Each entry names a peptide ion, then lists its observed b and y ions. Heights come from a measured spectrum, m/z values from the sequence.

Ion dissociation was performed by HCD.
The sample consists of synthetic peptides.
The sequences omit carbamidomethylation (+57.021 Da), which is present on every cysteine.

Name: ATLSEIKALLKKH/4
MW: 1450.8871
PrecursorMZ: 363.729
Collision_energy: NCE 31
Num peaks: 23
156.077 100 y1
173.092 18 b2
263.179 2 y4^2
284.172 14 y2
286.176 2 b3
317.555 3 y8^3
319.721 1 y5^2
355.240 5 y6^2
389.580 12 y10^3
390.248 2 b11^3
412.267 12 y3
419.287 19 y7^2
427.275 5 y11^3
475.829 20 y8^2
525.351 11 y4
540.350 10 y9^2
583.866 73 y10^2
584.869 12 b11^2
638.435 9 y5
640.408 6 y11^2
709.472 21 y6
837.567 9 y7
950.651 2 y8

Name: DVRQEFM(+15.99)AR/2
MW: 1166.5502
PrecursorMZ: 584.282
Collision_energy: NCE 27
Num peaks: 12
175.119 3 y1
215.103 2 b2
371.204 2 b3
477.235 2 y7^2
526.769 100 y8^2
540.260 4 y4
628.305 4 b5
669.302 1 y5
775.373 1 b6
797.361 3 y6
922.409 1 b7
993.446 1 b8

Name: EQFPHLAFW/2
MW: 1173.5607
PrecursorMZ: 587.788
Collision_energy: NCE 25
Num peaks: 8
205.097 100 y1
258.108 20 b2
352.166 36 y2
673.346 8 y5
770.398 41 y6
823.410 16 b7
917.467 29 y7
970.478 35 b8

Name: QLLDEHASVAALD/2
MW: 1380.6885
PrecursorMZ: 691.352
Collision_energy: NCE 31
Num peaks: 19
134.045 10 y1
242.150 34 b2
247.129 100 y2
318.166 9 y3
355.234 10 b3
368.685 3 b6^2
389.203 6 y4
447.719 25 b8^2
497.254 30 b9^2
532.772 57 b10^2
568.291 6 b11^2
736.362 13 b6
807.400 12 b7
894.432 48 b8
993.500 19 b9
1027.469 6 y10
1064.537 54 b10
1135.574 69 b11
1140.553 12 y11

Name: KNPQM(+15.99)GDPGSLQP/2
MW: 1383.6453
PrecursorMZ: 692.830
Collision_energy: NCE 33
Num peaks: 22
116.071 92 y1
243.145 14 b2
244.129 9 y2
340.198 4 b3
357.213 2 y3
394.174 7 b7^2
442.700 2 b8^2
468.257 10 b4
471.211 9 b9^2
514.727 19 b10^2
571.269 8 b11^2
598.320 9 y6
615.292 8 b5
635.298 7 b12^2
672.313 4 b6
787.340 100 b7
917.403 2 y9
941.415 14 b9
1028.447 53 b10
1141.531 28 b11
1142.515 12 y11
1269.589 10 b12

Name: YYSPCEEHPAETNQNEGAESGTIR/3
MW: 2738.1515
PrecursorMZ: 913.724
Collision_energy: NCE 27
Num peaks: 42
175.119 4 y1
288.203 2 y2
327.134 51 b2
414.166 32 b3
446.272 7 y4
517.249 1 y10^2
533.304 17 y5
581.278 2 y11^2
638.300 3 y12^2
662.347 16 y6
682.267 3 b11^2
688.824 3 y13^2
733.384 11 y7
789.812 2 b13^2
790.405 57 y8
837.390 16 y16^2
853.841 4 b14^2
905.919 9 y17^2
910.863 3 b15^2
919.448 22 y9
929.335 1 b7
970.441 4 y18^2
975.384 6 b16^2
1033.491 24 y10
1034.962 5 y19^2
1039.413 2 b18^2
1066.393 7 b8
1103.935 1 b19^2
1114.977 8 y20^2
1161.549 7 y11
1163.504 100 y21^2
1207.020 93 y22^2
1234.483 2 b10
1275.592 3 y12
1288.551 7 y23^2
1363.526 4 b11
1376.640 3 y13
1464.574 2 b12
1505.683 2 y14
1578.617 3 b13
1673.773 7 y16
1706.675 2 b14

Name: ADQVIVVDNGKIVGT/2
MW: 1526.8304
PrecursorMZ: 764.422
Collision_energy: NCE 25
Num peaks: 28
120.066 6 y1
177.087 16 y2
187.071 6 b2
276.155 14 y3
315.130 76 b3
389.239 3 y4
414.198 100 b4
517.334 3 y5
527.282 66 b5
570.306 7 b11^2
574.356 8 y6
626.351 48 b6
626.848 18 b12^2
671.390 3 y13^2
676.383 7 b13^2
688.399 11 y7
704.893 5 b14^2
725.419 19 b7
803.426 34 y8
902.494 45 y9
954.489 2 b9
1001.563 55 y10
1011.511 2 b10
1114.647 36 y11
1139.605 16 b11
1213.715 7 y12
1252.690 38 b12
1351.758 9 b13

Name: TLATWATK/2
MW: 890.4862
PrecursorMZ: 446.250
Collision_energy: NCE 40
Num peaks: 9
147.113 53 y1
215.139 59 b2
248.160 100 y2
286.176 8 b3
319.198 90 y3
505.277 42 y4
606.325 28 y5
677.362 57 y6
790.446 5 y7

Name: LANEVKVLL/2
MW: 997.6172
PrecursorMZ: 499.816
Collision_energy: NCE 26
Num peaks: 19
132.102 52 y1
185.128 79 b2
245.186 26 y2
299.171 15 b3
344.254 2 y3
377.727 7 b7^2
407.755 25 y7^2
428.214 16 b4
434.269 8 b8^2
443.274 6 y8^2
472.349 29 y4
527.282 15 b5
571.418 48 y5
655.377 10 b6
700.460 23 y6
754.446 73 b7
814.503 100 y7
867.530 43 b8
885.540 41 y8

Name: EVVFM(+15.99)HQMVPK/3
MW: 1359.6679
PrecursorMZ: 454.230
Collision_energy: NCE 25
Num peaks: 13
147.113 10 y1
229.118 7 b2
244.166 40 y2
343.234 4 y3
370.200 9 y6^2
443.717 30 y7^2
474.274 3 y4
517.252 100 y8^2
566.786 49 y9^2
602.333 5 y5
616.320 2 y10^2
739.392 14 y6
886.427 2 y7

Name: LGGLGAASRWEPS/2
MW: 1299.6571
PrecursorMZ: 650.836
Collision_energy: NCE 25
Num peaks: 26
106.050 2 y1
171.113 5 b2
203.103 100 y2
228.134 19 b3
332.145 2 y3
341.218 9 b4
398.240 3 b5
469.277 5 b6
485.267 2 b10^2
537.272 1 y10^2
540.314 3 b7
549.788 12 b11^2
565.783 2 y11^2
594.294 1 y12^2
598.315 4 b12^2
674.326 3 y5
761.358 10 y6
783.447 3 b9
832.395 15 y7
903.432 8 y8
960.453 30 y9
969.526 5 b10
1073.537 1 y10
1098.569 42 b11
1130.559 2 y11
1187.580 3 y12